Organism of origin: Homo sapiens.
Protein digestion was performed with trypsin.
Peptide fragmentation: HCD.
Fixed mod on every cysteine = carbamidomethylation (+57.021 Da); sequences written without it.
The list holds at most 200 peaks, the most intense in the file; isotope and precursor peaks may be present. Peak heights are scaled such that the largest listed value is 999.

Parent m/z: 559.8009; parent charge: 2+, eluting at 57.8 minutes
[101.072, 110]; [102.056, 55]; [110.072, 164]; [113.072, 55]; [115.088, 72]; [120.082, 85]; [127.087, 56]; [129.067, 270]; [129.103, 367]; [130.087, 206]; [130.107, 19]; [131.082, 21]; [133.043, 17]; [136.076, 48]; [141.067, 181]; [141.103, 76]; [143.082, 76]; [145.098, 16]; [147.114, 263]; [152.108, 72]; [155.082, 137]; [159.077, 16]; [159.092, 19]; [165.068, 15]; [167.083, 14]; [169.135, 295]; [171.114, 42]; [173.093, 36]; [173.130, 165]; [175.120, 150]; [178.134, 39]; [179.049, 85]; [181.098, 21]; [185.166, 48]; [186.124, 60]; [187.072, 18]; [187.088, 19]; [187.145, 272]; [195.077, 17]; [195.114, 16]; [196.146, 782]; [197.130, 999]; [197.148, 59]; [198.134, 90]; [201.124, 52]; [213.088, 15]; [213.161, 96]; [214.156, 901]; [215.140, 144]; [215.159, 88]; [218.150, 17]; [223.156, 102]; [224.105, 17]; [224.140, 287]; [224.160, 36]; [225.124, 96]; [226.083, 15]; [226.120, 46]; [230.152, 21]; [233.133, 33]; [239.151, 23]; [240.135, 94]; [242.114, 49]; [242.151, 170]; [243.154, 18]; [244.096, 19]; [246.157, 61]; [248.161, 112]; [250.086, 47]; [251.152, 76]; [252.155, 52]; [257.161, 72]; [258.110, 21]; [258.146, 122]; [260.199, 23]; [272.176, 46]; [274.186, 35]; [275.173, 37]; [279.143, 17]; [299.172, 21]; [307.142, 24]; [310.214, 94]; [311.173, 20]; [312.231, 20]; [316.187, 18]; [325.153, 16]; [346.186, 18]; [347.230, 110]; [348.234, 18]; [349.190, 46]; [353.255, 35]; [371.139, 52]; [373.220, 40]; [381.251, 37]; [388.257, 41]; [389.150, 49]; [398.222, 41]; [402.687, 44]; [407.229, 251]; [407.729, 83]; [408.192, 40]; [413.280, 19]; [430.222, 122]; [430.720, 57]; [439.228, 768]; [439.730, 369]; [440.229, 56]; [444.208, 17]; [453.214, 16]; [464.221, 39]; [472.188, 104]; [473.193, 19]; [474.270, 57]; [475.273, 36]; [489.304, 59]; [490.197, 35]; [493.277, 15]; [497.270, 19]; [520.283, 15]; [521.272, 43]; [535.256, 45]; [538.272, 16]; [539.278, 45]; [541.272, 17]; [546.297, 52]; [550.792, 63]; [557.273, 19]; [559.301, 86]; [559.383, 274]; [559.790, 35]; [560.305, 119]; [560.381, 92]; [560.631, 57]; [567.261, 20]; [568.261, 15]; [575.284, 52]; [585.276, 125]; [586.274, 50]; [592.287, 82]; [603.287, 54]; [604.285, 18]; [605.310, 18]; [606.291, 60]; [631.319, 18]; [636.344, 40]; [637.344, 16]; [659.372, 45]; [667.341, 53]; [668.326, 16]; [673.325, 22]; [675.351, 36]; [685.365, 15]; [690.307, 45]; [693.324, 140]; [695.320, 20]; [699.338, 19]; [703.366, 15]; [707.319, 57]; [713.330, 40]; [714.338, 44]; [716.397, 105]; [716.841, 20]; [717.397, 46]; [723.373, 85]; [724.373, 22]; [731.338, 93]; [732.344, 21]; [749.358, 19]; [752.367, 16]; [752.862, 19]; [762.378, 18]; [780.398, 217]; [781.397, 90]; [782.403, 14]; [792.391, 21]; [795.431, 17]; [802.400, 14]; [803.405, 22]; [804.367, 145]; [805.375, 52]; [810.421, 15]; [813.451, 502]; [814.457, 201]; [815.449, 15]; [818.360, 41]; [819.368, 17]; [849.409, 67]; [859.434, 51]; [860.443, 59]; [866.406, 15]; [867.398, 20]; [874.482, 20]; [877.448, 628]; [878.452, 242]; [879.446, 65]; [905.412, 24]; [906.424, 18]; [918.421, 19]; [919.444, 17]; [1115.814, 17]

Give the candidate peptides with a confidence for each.
QLPGSM[Oxidation]TIQK, probability 0.99

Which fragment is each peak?
a1 (101.072) | y1-H2O (129.103) | y1-NH3 (130.087) | y1-H2O isotope (130.107) | y1 (147.114) | a2 (214.156) | a2 isotope (215.159) | internal PGS-H2O (224.105) | b2-H2O (224.140) | b2-NH3 (225.124) | internal PGS (242.114) | b2 (242.151) | b2 isotope (243.154) | y2-H2O (257.161) | y2-NH3 (258.146) | y2 (275.173) | y3 (388.257) | internal PGSM[Oxidation] (389.150) | y8-CH4SO^2 (407.229) | y8-CH4SO^2 isotope (407.729) | y8-H2O^2 (430.222) | y8-H2O^2 isotope (430.720) | y8^2 (439.228) | y8^2 isotope (439.730) | y8^2 2nd isotope (440.229) | y4 (489.304) | internal PGSM[Oxidation]T (490.197) | precursor-H2O^2 (550.792) | internal PGSM[Oxidation]TI (603.287) | internal PGSM[Oxidation]TI isotope (604.285) | y5 (636.344) | y5 isotope (637.344) | y6-CH4SO (659.372) | b7-CH4SO (667.341) | b7-H2O (713.330) | y7-CH4SO (716.397) | y7-CH4SO isotope (717.397) | y6 (723.373) | y6 isotope (724.373) | b7 (731.338) | b7 isotope (732.344) | y7-H2O (762.378) | y7 (780.398) | y7 isotope (781.397) | y7 2nd isotope (782.403) | y8-CH4SO (813.451) | y8-CH4SO isotope (814.457) | y8-H2O (859.434) | y8 (877.448) | y8 isotope (878.452)

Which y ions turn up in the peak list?
y1, y2, y3, y4, y5, y6, y7 and y8.

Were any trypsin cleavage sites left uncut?
No missed sites.

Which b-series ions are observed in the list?
b2 and b7.

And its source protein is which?
Tubulin-specific chaperone E (TBCE, Q15813), residues 464 to 473.